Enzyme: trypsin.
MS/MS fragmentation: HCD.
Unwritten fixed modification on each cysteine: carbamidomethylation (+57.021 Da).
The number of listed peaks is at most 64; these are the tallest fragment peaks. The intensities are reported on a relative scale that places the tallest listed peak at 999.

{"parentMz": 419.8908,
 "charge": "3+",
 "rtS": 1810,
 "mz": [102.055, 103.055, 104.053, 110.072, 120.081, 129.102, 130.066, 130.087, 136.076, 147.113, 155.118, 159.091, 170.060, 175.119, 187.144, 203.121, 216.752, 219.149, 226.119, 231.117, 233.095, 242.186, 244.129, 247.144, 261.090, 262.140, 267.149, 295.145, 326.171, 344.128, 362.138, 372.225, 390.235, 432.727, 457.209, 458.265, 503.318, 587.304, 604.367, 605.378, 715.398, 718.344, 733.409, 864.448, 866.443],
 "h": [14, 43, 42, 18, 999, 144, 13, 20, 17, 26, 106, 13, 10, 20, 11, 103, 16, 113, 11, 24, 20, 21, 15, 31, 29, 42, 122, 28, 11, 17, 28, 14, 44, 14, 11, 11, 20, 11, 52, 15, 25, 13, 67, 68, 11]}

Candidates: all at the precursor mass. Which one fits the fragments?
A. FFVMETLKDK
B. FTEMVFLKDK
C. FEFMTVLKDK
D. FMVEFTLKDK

Option A.

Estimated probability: 99%
Fragment assignments: 102.06 = E immonium | 104.05 = M immonium | 120.08 = F immonium | 129.10 = y1-18 | 130.09 = y1-17 | 147.11 = y1 | 203.12 = int(VM-28) | 219.15 = int(FV-28) | 231.12 = int(VM) | 233.10 = int(ME-28) | 242.19 = int(LK) | 244.13 = y2-18 | 247.14 = int(FV) | 261.09 = int(ME) | 262.14 = y2 | 267.15 = a2 | 295.15 = b2 | 344.13 = int(MET-18) | 362.14 = int(MET) | 372.23 = y3-18 | 390.24 = y3 | 432.73 = y7^2 | 503.32 = y4 | 604.37 = y5 | 715.40 = y6-18 | 733.41 = y6 | 864.45 = y7